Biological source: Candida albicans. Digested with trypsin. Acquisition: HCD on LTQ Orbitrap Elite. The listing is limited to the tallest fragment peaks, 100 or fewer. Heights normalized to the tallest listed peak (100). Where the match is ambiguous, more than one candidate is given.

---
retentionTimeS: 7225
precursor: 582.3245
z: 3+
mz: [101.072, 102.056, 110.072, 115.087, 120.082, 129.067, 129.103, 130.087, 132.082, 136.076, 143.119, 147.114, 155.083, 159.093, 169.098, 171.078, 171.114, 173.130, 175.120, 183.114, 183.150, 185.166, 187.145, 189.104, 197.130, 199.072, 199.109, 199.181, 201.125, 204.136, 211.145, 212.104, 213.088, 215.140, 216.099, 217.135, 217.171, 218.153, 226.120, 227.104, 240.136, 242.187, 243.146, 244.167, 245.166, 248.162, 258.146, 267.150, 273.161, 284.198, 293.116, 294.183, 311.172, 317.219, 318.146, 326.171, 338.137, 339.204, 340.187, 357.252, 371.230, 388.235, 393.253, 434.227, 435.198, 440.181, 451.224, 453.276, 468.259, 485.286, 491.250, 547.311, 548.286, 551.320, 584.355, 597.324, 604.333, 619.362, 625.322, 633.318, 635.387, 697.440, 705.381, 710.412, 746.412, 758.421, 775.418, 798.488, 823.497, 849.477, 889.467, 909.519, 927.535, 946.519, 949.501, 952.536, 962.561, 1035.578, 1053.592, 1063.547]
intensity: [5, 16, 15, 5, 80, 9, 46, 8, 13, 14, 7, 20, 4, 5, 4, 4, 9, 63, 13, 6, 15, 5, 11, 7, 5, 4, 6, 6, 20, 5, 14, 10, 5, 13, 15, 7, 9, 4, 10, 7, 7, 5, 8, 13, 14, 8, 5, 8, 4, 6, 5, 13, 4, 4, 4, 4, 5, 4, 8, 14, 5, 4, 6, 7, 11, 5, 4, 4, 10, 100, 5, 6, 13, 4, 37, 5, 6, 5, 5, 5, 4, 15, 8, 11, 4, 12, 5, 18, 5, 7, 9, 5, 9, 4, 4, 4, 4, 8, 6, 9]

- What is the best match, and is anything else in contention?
  SIGTPLIGGPFTLQDTK (99%)

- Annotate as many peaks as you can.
  101.07: imm(Q); 120.08: imm(F); 129.10: y1-H2O; 130.09: y1-NH3; 147.11: y1; 173.13: a2; 183.11: b2-H2O; 201.13: b2; 212.10: int. GGP; 240.14: b3-H2O; 248.16: y2; 258.15: b3; 284.20: int. LIG; 491.25: y4; 551.32: b6-H2O; 604.33: y5; 705.38: y6; 949.50: y8; 1063.55: y10

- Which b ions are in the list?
  b2 and b3.

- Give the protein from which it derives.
  Cu-binding protein (SCO1, A0A1D8PTX2), residues 112 to 128.